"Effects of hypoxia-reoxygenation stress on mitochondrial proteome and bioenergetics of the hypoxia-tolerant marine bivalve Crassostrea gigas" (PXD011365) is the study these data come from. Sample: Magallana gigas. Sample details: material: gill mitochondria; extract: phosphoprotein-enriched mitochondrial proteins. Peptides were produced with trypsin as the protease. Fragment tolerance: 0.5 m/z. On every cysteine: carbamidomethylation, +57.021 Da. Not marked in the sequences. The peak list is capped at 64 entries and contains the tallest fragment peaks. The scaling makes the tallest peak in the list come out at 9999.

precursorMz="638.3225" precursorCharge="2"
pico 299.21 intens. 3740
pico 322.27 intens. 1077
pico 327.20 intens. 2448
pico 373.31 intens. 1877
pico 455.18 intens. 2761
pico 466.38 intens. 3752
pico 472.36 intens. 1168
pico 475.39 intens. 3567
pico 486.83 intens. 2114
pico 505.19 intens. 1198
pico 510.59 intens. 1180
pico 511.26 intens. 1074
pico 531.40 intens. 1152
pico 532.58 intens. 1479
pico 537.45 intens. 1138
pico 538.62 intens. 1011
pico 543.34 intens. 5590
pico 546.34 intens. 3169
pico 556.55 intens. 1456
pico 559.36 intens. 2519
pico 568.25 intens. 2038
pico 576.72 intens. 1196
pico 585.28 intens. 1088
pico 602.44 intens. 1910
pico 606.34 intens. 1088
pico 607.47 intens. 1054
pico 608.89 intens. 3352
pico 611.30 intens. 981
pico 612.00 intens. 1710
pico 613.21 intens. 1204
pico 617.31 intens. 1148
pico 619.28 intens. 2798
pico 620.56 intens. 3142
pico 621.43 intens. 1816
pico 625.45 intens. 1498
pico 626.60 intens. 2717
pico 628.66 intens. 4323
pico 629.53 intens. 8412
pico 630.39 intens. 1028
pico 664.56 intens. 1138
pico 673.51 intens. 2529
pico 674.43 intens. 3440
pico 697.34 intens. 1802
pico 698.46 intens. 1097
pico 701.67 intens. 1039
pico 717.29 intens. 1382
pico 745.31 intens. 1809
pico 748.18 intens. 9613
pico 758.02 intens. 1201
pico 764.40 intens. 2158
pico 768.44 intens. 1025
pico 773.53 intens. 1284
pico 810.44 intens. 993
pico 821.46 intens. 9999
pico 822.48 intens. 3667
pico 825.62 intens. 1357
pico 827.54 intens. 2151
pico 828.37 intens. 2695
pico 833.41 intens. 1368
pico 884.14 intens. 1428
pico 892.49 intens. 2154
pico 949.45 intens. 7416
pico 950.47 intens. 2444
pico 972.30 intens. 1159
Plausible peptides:
1. YYQFDSVVVR - 99%
Modified residues: none
Intensity explained: 37%
Cleavages seen: 6 of 9
Taxon: Magallana gigas
Precursor neutral mass: 1274.630 Da
Order taken from the database: V8-R10
What each peak is: a2 299.21; b2 327.20; y3 373.31; b3 455.18; y4 472.36; y8(2+) 475.39; y5 559.36; b4-NH3 585.28; p-H2O(2+) 629.53; y6 674.43; b5 717.29; y7 821.46; y7 isotope 822.48; y8 949.45; y8 isotope 950.47